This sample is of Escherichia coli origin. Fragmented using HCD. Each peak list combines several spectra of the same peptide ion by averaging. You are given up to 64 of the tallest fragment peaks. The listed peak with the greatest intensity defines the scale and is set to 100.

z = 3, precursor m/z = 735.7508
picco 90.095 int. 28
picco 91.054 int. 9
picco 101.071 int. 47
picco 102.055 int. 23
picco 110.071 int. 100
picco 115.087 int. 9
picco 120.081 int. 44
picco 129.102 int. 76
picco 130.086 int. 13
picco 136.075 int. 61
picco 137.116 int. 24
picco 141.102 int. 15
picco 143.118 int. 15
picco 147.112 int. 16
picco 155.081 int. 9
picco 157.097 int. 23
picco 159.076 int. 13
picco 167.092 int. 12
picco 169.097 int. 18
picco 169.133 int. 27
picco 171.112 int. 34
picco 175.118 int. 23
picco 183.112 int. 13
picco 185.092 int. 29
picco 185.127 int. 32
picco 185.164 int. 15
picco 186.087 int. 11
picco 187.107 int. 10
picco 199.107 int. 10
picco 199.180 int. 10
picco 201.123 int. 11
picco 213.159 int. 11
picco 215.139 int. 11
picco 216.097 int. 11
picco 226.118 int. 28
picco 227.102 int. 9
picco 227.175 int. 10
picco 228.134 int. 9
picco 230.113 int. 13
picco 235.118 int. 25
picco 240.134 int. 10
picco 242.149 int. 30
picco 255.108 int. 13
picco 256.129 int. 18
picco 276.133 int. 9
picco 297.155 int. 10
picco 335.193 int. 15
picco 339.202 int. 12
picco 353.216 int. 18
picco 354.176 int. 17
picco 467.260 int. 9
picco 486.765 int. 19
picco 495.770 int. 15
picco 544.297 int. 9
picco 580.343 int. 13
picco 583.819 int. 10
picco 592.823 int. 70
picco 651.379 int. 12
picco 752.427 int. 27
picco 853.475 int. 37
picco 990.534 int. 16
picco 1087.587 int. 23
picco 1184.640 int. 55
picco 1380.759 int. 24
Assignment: IGAGSVVLQPVPPHTTAAGVPAR(+10), 0.99
Mods: a heavy SILAC label on R23; Chemical formula: C92[13C]6H163N25[15N]4O28; Calculated monoisotopic mass: 2204.2305 Da; Taxon: Escherichia coli; Order not fixed by the main ion series: I1-G2, G4-Q9, P10-V11, A18-V20, P21-A22
Peak assignments:
m/z 185.13: y1
m/z 353.22: y3
m/z 580.34: y6
m/z 651.38: y7
m/z 752.43: y8
m/z 853.48: y9
m/z 990.53: y10
m/z 495.77: y10(2+)
m/z 1087.59: y11
m/z 544.30: y11(2+)
m/z 1184.64: y12
m/z 592.82: y12(2+)
m/z 1380.76: y14
m/z 171.11: b2
m/z 242.15: b3
m/z 486.77: y10-18(2+)
m/z 583.82: y12-18(2+)
m/z 467.26: b6-18
m/z 143.12: a2
m/z 129.10: internal GV-28
m/z 141.10: internal PA-28
m/z 157.10: internal GV
m/z 169.10: internal PA
m/z 185.16: internal VL-28
m/z 186.09: internal GAG
m/z 187.11: internal SV
m/z 213.16: internal VL
m/z 216.10: internal AGS
m/z 226.12: internal QP
m/z 228.13: internal AGV
m/z 235.12: internal PH
m/z 339.20: internal LQP
m/z 101.07: imm(Q)
m/z 110.07: imm(H)